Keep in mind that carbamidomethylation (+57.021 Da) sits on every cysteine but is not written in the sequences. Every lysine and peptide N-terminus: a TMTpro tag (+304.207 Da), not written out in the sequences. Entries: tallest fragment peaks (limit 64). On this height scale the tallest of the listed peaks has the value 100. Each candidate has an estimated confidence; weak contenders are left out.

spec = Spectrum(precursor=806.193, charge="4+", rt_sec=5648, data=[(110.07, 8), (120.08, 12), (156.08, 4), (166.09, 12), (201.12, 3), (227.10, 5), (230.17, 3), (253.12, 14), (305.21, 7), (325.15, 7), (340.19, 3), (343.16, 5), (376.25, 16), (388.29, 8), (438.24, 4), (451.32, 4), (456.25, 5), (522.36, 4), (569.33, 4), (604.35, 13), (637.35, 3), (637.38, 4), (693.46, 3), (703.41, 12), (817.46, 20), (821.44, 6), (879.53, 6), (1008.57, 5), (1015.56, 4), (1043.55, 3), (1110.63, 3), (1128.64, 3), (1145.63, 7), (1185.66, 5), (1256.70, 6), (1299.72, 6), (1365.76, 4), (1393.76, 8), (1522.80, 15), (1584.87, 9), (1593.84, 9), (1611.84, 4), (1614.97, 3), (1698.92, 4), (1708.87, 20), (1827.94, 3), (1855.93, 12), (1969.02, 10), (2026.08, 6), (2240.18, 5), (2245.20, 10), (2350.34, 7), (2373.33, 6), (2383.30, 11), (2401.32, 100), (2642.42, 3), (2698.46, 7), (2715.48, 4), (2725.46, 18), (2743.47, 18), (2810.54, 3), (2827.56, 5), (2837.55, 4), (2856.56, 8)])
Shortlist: {"APMVNPTLGAHEADFLKPSGTLISF": "very strong"}
Modifications: only the fixed ones
Theoretical neutral mass: 3220.7452 Da
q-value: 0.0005
Cleavage: one end was not made by the enzyme
Identified fragments:
166.09	y1 +F
253.12	y2 +S
821.44	y8
376.25	b1 +A
604.35	b3 +PM
703.41	b4 +V
817.46	b5 +N
1015.56	b7 +PT
1128.64	b8 +L
1185.66	b9 +G
1256.70	b10 +A
1393.76	b11 +H
1522.80	b12 +E
1593.84	b13 +A
1708.87	b14 +D
1855.93	b15 +F
1969.02	b16 +L
2401.32	b17 +K
2642.42	b20 +PSG
2743.47	b21 +T
2856.56	b22 +L
1145.63	y19-H2O^2
1110.63	b8-H2O
2383.30	b17-H2O
2725.46	b21-H2O
1365.76	a11
1827.94	a15
2373.33	a17
2715.48	a21
201.12	int. IS
343.16	int. PSGT
456.25	int. PSGTL
569.33	int. PSGTLI
693.46	int. FLK
110.07	immonium H
120.08	immonium F
305.21	whole tag

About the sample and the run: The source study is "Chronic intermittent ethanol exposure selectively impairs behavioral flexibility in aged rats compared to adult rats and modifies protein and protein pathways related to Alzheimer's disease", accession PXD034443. Organism: Rattus norvegicus. Digestion was done with trypsin. The instrument was Q Exactive HF.